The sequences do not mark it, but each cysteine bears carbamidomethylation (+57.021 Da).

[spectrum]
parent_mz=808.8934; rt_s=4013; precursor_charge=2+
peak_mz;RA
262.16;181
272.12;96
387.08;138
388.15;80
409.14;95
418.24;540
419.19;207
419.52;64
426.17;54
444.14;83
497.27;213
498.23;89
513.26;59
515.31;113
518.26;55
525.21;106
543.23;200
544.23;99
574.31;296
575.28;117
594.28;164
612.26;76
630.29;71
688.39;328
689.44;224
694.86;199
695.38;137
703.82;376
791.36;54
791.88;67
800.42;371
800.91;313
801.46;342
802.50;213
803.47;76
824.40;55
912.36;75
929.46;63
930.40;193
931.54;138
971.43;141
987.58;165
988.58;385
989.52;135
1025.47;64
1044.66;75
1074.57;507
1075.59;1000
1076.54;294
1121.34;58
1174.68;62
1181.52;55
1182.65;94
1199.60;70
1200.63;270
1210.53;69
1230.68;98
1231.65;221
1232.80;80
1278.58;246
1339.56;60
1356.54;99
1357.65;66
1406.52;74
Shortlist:
- VGDDGVSGELNGVGVSR: 99%
Modified residues: none; Chemical formula: C65H109N21O27; Monoisotopic mass: 1615.7802 Da; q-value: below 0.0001; From protein: Acyl-CoA dehydrogenase (AB1Y20_015224, A0AB34JW50); Residues whose order the peaks leave open: V1-D3, G12-V13, G14-V15, S16-R17
Marked peaks: 262.16: y2, 272.12: b3, 387.08: b4, 418.24: y4, 419.19: y4 iso1, 426.17: b5-18, 444.14: b5, 515.31: a6, 525.21: b6-18, 543.23: b6, 574.31: y6, 575.28: y6 iso1, 612.26: b7-18, 630.29: b7, 688.39: y7, 801.46: y8, 802.50: y8 iso1, 929.46: b10, 930.40: y9, 931.54: y9 iso1, 987.58: y10, 1025.47: b11-18, 1074.57: y11, 1181.52: b13-18, 1199.60: b13, 1230.68: y13

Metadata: Organism of origin: Prymnesium parvum. Recorded for this sample: strain: 12B1; material: lyophilized cell pellet; extract: tryptic peptides (urea/SDS lysate). Proteins were digested with trypsin. Spectra were acquired by CID fragmentation; the instrument was Orbitrap Fusion. Fragments were measured at unit resolution, so match them within 0.5 m/z.